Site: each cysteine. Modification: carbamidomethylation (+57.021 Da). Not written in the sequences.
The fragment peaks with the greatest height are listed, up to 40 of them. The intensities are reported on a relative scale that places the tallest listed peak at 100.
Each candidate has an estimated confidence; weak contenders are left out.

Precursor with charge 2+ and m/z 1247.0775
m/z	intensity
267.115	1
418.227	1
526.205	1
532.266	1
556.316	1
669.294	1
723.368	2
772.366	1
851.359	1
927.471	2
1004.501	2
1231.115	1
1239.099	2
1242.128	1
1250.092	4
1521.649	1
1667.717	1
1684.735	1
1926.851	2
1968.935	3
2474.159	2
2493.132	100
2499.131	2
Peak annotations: 267.115: a_2; 723.368: y_6; 1968.935: y_16; 2493.132: precursor
Best match: YMTEPIDEYCVQQLKEFDGK
Probability correct: 60%
Alternatives: anything else (prob. 40%)
Observed mass: 2492.140 Da

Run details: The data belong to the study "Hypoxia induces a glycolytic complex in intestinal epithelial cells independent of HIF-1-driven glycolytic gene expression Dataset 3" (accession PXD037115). This one is from Homo sapiens. Conditions of this sample: strain: Caco-2; material: cells. Digestion of the proteins employed trypsin. The instrument used was Q Exactive. Charge deconvolution was applied to those fragments whose charge was readable.